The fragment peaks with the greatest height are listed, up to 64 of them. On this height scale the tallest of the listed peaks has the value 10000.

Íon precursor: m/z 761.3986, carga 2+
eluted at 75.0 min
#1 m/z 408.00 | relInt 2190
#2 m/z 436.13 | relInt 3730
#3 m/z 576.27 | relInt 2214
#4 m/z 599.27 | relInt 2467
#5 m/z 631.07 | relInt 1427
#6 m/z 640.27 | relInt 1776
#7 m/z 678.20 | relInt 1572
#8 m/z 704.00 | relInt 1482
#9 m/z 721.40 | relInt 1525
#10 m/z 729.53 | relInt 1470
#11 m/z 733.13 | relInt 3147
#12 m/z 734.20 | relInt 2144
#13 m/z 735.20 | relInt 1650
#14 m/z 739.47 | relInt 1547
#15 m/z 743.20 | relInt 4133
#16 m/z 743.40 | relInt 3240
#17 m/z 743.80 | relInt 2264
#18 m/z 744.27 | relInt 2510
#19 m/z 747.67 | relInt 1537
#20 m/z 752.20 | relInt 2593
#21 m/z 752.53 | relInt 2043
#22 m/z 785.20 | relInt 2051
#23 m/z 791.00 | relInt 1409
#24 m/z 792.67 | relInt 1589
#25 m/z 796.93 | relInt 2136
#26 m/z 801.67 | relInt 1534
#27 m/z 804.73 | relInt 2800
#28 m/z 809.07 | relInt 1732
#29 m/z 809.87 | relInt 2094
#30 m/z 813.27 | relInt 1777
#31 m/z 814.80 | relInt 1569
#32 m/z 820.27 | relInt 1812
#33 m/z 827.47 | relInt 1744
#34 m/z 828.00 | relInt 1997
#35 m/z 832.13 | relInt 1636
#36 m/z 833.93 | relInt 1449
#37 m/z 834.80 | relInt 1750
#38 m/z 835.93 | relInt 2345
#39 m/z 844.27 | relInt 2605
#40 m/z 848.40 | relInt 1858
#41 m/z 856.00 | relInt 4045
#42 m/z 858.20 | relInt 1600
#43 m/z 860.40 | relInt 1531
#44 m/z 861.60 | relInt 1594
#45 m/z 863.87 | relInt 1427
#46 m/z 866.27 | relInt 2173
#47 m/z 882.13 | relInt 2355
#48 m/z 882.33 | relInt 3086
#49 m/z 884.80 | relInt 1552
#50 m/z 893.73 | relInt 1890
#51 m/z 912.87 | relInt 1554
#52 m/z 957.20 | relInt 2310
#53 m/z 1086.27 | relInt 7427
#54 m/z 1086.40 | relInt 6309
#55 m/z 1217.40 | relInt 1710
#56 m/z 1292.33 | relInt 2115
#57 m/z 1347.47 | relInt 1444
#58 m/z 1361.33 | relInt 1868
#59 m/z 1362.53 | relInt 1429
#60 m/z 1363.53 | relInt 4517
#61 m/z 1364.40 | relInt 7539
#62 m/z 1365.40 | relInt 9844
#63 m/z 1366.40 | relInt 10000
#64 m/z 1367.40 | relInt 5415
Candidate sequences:
1. (tmtpro)-MGFGFLSMTAR (90%)
Modifications: a TMTpro tag on the N-terminus; Share of listed intensity explained: 14%; From protein: Protein lin-28 homolog A (LIN28A, Q9H9Z2); Location: 51-61; Measured neutral mass: 1520.783 Da
Peak annotations: y6 (678.20), y8 (882.33), y10 (1086.27), b1 (436.13), b3 (640.27), b5 (844.27), b10 (1347.47), parent-H2O^2 (752.20)

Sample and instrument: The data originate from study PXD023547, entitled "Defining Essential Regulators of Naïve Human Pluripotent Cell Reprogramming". The biological source of the sample is Homo sapiens. Dual cross-linking (DSG, formaldehyde), feeder depletion, nuclear chromatin sonication, anti-PCGF3+5 immunoprecipitation, on-bead trypsin digestion, TMT 16-plex labelling (qPLEX-RIME), Orbitrap Fusion Lumos LC-MS/MS; processed in Proteome Discoverer. Conditions of this sample: material: pluripotent stem cell chromatin; extract: anti-PCGF3+5 chromatin immunoprecipitation (RIME). Protease: trypsin. For these measurements the instrument was Orbitrap Fusion Lumos and fragmentation was done by CID. Fragment m/z values are accurate only to about 0.5.